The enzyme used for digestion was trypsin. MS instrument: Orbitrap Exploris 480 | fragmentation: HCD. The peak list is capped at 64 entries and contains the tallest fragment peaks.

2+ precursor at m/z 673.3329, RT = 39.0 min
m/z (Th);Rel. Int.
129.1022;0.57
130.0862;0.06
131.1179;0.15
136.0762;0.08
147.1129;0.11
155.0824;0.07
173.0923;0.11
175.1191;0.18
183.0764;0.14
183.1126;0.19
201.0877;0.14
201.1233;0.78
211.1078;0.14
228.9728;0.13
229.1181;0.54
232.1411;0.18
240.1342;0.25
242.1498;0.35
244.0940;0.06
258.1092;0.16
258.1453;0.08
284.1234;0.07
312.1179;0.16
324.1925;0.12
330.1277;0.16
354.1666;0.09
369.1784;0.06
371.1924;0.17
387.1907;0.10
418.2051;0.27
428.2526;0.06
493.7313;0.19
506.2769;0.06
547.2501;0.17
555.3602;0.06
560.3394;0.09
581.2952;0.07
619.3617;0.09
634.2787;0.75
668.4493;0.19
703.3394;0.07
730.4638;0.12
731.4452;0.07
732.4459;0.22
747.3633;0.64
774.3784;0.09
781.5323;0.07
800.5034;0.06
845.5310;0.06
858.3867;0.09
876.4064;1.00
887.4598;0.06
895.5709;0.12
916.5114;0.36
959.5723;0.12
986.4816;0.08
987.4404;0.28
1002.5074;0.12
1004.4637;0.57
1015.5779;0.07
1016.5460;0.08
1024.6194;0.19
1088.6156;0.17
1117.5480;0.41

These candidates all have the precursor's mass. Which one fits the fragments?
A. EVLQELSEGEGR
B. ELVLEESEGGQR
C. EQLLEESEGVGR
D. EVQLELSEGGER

The answer is A. The b and y ions that match come to 10 for A, 3 for B, 4 for C and 8 for D.

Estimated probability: 0.99
Marked peaks: 876.4064: y8, 201.1233: a2, 634.2787: y6, 747.3633: y7, 1004.4637: y9, 229.1181: b2, 1117.5480: y10, 242.1498: int(LQ), 987.4404: y9-17, 418.2051: y4, 493.7313: y9-18(2+), 232.1411: y2, 175.1191: y1, 371.1924: int(LQE), 547.2501: y5, 258.1092: int(QE), 211.1078: b2-18, 324.1925: b3-18, 387.1907: int(LSEG), 581.2952: b5-18, 244.0940: int(GEG)